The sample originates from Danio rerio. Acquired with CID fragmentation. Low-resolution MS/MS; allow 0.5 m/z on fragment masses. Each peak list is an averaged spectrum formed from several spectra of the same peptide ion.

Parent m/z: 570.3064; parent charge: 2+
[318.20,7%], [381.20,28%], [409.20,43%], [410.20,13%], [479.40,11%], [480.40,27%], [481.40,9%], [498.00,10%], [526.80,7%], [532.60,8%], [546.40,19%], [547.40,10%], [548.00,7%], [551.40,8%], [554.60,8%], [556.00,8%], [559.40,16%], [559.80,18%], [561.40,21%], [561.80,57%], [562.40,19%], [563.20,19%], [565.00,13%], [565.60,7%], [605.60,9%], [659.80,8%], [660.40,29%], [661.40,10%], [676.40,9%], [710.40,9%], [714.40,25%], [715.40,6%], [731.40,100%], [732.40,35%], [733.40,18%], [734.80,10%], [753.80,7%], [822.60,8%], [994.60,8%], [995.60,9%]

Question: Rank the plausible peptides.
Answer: Q(-17.03)ALIANDLGNK (99%)

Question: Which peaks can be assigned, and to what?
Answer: 318.20 = y3, 546.40 = y5, 660.40 = y6, 731.40 = y7, 479.40 = y9 2+, 409.20 = b4, 480.40 = b5, 822.60 = b8, 714.40 = y7-NH3, 381.20 = a4, 561.80 = parent-H2O 2+, 410.20 = b4 13C, 481.40 = b5 13C, 661.40 = y6 13C, 715.40 = y7-NH3 13C, 732.40 = y7 13C

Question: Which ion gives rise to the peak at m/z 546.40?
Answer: Peak at m/z 546.40, assigned y5: the last 5 residues (DLGNK), charge 1+.